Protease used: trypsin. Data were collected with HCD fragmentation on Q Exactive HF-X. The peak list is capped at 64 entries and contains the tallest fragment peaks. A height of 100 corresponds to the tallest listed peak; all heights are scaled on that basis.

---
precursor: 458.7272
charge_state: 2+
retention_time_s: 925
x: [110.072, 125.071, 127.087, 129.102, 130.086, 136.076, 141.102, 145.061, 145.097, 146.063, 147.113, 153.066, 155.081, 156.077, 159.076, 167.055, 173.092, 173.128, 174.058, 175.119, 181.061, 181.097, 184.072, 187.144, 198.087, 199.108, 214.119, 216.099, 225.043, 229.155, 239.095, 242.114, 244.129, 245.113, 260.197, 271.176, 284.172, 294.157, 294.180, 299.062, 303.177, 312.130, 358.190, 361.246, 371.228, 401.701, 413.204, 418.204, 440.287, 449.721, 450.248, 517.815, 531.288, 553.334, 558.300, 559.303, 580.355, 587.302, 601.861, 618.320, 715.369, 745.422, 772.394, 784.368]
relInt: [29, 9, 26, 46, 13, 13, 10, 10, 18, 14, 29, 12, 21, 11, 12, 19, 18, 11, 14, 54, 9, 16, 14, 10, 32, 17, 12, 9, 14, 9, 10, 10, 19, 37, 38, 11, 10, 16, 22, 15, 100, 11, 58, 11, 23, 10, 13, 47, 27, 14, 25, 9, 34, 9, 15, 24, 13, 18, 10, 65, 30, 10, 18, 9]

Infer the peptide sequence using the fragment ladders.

The precursor, m/z 458.7272 with charge state 2+, has neutral mass 915.440 Da.

Here is the y series, read from the C-terminus and starting from water plus a proton (19.018):
y1 175.119: +156.101 = R
y2 303.177: +128.058 = Q
y3 418.204: +115.027 = D
y4 531.288: +113.084 = L/I
y5 618.320: +87.032 = S
y6 715.369: +97.049 = P
y7 772.394: +57.025 = G
MH+ - last y ion: 144.05 = maybe G + S; order not shown

That gives [144.05]GPSLDQR; these steps do not settle the rest. L stands for leucine or isoleucine, which have the same mass.

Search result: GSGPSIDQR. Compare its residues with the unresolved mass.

144.05 Da is GS, whose residues add up to 144.053.
Its calculated mass is 915.441 Da, and the precursor gives 915.440.

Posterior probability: 0.99
Fragment matches:
| m/z | ion |
|---|---|
| 145.061 | b2 |
| 175.119 | y1 |
| 184.072 | b3-H2O |
| 242.114 | SGP internal |
| 303.177 | y2 |
| 358.190 | y6^2 |
| 413.204 | PSID internal |
| 418.204 | y3 |
| 449.721 | parent-H2O^2 |
| 531.288 | y4 |
| 618.320 | y5 |
| 715.369 | y6 |
| 772.394 | y7 |